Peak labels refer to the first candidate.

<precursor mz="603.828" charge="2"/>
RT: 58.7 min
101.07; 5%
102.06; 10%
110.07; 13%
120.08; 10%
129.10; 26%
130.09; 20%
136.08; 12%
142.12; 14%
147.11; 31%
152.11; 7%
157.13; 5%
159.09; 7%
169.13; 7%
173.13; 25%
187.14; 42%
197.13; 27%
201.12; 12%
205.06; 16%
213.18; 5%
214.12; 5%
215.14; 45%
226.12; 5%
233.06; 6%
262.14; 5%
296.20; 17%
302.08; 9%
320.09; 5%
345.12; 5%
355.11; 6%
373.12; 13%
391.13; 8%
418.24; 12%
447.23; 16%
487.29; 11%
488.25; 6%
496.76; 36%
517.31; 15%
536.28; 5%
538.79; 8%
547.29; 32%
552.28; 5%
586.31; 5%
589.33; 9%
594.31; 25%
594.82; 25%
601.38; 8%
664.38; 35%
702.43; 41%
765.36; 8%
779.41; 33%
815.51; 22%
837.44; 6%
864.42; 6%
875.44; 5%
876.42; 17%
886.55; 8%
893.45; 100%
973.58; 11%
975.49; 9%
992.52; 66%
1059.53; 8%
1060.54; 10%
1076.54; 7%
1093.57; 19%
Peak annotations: 147.11 y1; 262.14 y2; 418.24 y3; 517.31 y4; 664.38 y5; 779.41 y6; 893.45 y7; 447.23 y7++; 992.52 y8; 496.76 y8++; 1093.57 y9; 547.29 y9++; 215.14 b2; 1060.54 b9; 129.10 y1-H2O; 130.09 y1-NH3; 875.44 y7-H2O; 876.42 y7-NH3; 975.49 y8-NH3; 488.25 y8-NH3++; 1076.54 y9-NH3; 197.13 b2-H2O; 296.20 b3-H2O; 187.14 a2; 594.82 precursor-H2O++; 173.13 internal-TV-CO; 201.12 internal-TV; 214.12 internal-VN; 120.08 imm F
Interpretation: LTVNDFVRDK (0.99)
Formula: C53H87N15O17
Matched intensity: 67%
Bonds covered: 9 of 9
Observed mass: 1205.641 Da
Residues whose order the peaks leave open: none

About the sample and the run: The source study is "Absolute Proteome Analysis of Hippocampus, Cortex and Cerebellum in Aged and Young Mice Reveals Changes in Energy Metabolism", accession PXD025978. The sample was prepared from Mus musculus. Digest: trypsin. Spectra were recorded on Q Exactive HF using HCD fragmentation.